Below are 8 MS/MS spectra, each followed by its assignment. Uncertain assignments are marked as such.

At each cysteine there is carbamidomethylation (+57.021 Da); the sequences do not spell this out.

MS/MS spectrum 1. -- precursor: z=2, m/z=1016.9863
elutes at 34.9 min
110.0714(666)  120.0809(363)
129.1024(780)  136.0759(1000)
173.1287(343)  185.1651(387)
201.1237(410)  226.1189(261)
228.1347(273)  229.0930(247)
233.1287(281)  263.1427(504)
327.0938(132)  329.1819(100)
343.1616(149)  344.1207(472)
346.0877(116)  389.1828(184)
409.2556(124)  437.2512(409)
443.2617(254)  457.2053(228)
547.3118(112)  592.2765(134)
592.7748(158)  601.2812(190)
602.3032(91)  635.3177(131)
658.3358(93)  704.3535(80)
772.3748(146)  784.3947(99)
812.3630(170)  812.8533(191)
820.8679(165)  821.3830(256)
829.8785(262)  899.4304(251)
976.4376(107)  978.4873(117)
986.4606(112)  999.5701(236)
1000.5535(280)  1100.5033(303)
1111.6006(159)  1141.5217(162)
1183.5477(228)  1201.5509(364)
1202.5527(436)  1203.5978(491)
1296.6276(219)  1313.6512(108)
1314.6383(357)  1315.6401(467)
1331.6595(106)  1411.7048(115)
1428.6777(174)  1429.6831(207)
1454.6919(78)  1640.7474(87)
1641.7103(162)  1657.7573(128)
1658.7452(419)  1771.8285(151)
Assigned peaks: nothing assigned
Leading candidate: no peptide assigned
Observed mass: 2031.958 Da

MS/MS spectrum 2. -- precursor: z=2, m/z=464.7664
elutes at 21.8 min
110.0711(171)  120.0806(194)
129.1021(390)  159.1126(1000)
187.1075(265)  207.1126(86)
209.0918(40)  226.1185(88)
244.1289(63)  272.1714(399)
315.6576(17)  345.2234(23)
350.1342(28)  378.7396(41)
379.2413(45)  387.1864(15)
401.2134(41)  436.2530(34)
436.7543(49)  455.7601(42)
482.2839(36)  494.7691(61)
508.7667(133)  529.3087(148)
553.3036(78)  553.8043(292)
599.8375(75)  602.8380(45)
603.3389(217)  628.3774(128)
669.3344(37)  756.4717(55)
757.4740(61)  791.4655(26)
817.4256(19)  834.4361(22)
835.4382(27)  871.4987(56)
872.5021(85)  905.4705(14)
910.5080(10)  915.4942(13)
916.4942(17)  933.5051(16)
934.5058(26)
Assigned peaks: 529.3087 is y4, 628.3774 is y5 +V, 187.1075 is b2 +SV, 129.1021 is y1-H2O, 159.1126 is a2, 455.7601 is parent-H2O^2+
Leading candidate: SVNVWPVK
Confidence: 0.45
Alternative assignments: another sequence or form [0.55]
Observed mass: 927.518 Da

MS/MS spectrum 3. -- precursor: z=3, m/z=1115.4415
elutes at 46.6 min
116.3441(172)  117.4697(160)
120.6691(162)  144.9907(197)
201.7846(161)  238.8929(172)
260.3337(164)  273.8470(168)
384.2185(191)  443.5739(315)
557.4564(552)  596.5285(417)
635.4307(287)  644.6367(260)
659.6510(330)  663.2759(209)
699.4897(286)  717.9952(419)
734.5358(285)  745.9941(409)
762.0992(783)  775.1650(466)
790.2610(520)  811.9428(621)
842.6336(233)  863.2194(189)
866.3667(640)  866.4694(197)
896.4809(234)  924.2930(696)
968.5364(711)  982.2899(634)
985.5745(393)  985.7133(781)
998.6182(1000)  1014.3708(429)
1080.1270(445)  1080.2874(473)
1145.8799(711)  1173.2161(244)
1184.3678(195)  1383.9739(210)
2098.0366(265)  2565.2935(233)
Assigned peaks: nothing assigned
Leading candidate: not identified
Observed mass: 3343.303 Da

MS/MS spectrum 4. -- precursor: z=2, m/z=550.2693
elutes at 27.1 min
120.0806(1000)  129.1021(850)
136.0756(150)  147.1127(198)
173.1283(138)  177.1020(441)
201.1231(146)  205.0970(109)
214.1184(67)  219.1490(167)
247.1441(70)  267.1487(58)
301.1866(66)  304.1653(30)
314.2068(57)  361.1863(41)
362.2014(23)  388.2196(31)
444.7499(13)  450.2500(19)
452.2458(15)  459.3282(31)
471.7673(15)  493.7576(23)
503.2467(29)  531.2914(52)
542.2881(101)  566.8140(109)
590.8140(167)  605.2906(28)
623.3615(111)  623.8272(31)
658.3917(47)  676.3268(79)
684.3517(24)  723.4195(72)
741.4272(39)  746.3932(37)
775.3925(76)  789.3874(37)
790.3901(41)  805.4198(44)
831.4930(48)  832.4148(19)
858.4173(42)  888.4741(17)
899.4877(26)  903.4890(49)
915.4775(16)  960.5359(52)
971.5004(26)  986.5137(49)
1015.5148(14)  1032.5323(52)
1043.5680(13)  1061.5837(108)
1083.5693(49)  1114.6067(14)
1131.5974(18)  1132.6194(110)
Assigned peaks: nothing assigned
Leading candidate: unidentified
Observed mass: 1098.524 Da

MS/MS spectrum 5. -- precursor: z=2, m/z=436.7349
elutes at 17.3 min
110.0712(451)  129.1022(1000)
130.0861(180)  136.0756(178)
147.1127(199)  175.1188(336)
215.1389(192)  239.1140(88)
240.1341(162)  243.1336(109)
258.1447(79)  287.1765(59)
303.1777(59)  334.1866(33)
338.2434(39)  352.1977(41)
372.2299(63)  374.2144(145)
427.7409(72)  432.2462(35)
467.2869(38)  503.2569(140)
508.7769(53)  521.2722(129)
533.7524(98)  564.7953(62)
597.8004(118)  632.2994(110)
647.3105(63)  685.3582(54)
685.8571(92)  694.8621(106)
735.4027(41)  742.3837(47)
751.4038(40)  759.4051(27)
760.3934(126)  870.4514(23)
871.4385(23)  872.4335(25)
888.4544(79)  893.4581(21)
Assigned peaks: nothing assigned
Leading candidate: unidentified
Observed mass: 871.455 Da

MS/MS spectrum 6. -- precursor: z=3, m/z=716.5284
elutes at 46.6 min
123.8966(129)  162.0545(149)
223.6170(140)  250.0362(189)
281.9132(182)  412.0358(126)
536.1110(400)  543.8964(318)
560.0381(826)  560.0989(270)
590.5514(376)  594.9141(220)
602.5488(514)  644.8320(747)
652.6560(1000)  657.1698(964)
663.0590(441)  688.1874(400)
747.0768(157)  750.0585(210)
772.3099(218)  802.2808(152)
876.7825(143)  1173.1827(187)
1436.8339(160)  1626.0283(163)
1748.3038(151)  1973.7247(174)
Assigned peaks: nothing assigned
Leading candidate: no confident match
Observed mass: 2146.563 Da

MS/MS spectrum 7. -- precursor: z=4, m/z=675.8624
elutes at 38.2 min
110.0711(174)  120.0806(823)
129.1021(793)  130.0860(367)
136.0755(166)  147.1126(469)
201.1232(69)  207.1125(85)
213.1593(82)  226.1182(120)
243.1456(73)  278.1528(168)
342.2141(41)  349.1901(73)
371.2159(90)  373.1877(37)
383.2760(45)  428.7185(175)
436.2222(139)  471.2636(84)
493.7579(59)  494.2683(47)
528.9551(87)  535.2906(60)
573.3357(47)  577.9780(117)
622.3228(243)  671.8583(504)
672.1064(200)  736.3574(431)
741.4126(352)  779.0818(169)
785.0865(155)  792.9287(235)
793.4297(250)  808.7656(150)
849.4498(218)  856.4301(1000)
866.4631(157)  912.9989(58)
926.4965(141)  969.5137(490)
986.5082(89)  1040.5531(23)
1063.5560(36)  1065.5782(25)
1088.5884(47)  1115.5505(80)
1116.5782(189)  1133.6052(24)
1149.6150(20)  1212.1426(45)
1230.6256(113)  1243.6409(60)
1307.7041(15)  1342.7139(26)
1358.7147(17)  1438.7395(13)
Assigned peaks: nothing assigned
Leading candidate: no reliable match
Observed mass: 2699.420 Da

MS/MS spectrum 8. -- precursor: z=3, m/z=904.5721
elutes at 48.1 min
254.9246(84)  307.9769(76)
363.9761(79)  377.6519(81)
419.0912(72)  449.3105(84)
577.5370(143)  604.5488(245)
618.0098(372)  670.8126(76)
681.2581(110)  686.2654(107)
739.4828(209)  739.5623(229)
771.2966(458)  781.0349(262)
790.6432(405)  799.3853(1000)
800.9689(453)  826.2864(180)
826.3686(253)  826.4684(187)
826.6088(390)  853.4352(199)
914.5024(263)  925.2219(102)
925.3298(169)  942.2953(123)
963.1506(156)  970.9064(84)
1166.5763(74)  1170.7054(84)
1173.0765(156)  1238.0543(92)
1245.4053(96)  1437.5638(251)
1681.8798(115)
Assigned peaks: nothing assigned
Leading candidate: unassigned
Observed mass: 2710.694 Da

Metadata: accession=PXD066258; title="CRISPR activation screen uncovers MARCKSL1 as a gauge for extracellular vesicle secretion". Derived from Homo sapiens. For digestion, trypsin was used. Peptides were fragmented with HCD.